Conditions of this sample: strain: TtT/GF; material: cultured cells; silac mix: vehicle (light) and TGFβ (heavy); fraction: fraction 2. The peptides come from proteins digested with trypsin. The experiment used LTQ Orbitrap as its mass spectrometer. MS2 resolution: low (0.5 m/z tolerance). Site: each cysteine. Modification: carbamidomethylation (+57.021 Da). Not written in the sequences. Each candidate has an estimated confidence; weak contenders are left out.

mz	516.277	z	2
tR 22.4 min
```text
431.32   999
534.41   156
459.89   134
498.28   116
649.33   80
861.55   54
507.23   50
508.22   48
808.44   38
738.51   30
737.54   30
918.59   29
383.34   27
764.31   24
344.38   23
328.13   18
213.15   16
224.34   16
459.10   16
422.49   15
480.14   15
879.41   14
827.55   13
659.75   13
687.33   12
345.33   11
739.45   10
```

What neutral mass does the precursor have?
The calculation (m/z − 1.00728) × 2 returns 1030.539 Da.

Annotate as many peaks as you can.
383.34 b4, 431.32 y8 2+, 459.89 y9 2+, 498.28 b5, 507.23 prec-H2O 2+, 534.41 y5, 649.33 y6, 764.31 y7, 808.44 b8, 918.59 y9

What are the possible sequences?
LGPDDPNVAK(+6) (very strong, 99%)

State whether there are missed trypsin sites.
No site was missed.